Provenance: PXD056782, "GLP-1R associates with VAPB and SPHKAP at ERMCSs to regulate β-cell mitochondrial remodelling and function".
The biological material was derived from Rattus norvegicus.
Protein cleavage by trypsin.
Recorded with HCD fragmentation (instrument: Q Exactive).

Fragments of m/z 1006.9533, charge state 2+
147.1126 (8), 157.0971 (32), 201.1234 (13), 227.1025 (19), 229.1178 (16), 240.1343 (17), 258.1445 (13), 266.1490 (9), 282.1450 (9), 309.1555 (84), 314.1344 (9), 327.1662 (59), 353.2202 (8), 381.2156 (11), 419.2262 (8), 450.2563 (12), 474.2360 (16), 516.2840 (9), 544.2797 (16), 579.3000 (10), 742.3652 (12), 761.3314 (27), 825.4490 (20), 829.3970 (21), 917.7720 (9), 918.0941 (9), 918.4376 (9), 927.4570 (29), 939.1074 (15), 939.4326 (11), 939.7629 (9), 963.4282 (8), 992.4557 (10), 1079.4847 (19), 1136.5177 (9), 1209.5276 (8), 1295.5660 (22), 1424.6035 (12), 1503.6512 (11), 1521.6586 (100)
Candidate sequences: {"[Carbamyl]-ITSFPESESYSYETTTK": "90%"}
Elemental formula: C88H129N19O35; Precursor mass error: +1.1 ppm; Matched intensity: 57%; Source protein: Microtubule-associated protein 1B (Map1b, P15205); Position in protein: 2007-2023
Assignments:
147.1126 → y_1
157.0971 → b_1
227.1025 → internal-PE
240.1343 → b_2-H2O
258.1445 → b_2
314.1344 → internal-PES
327.1662 → b_3-H2O
450.2563 → y_4
474.2360 → b_4-H2O
579.3000 → y_5
742.3652 → y_6
761.3314 → y_13++
829.3970 → y_7
992.4557 → y_8
1079.4847 → y_9
1295.5660 → y_11
1424.6035 → y_12
1503.6512 → y_13-H2O
1521.6586 → y_13